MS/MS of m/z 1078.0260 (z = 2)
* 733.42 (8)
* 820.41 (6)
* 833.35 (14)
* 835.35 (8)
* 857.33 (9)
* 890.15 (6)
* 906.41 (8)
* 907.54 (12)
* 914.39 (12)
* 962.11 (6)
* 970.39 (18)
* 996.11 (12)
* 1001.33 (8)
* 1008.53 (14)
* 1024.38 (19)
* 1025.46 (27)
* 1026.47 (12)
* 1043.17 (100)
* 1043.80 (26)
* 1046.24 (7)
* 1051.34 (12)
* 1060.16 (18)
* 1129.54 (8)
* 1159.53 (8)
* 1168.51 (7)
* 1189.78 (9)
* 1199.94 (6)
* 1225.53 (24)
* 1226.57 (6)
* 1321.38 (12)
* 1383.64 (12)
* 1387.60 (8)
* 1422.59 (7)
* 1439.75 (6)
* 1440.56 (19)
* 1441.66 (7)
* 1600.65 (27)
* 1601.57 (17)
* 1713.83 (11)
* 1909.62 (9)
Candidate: SQILLC[Carbamidomethyl]GGTGC[Carbamidomethyl]TSSGSQ[Deamidated]TLVK (90%)
Mods: carbamidomethylation on C6, carbamidomethylation on C11 and deamidation on Q17
Elemental formula: C87H151N25O34S2
Mass error: +3.6 ppm
Backbone bonds with an ion: 11 of 20
Measured neutral mass: 2154.037 Da
Annotated peaks: y7 = 733.42; y8 = 820.41; y17^2 = 857.33; y9 = 907.54; y18^2 = 914.39; b10-NH3 or y19^2 = 970.39; y10 = 1008.53; y20-H2O^2 = 1025.46; b11-H2O = 1129.54; y11 = 1168.51; y12 = 1225.53; y12 iso1 = 1226.57; y14 = 1383.64; y15 = 1440.56; y15 iso1 = 1441.66; y16 = 1600.65; y16 iso1 = 1601.57; y17 = 1713.83

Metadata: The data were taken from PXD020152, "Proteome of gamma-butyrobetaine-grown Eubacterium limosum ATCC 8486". Sample source (organism): Eubacterium limosum. Sample conditions: strain: ATCC 8486; genome: CP019962.1; material: cells; treatment: gamma-butyrobetaine as growth substrate; dose: 50 mM; medium: defined anaerobic low salt medium. Protease used: trypsin. Spectra were acquired on Orbitrap Fusion. Expect fragment mass errors of up to 0.5 m/z.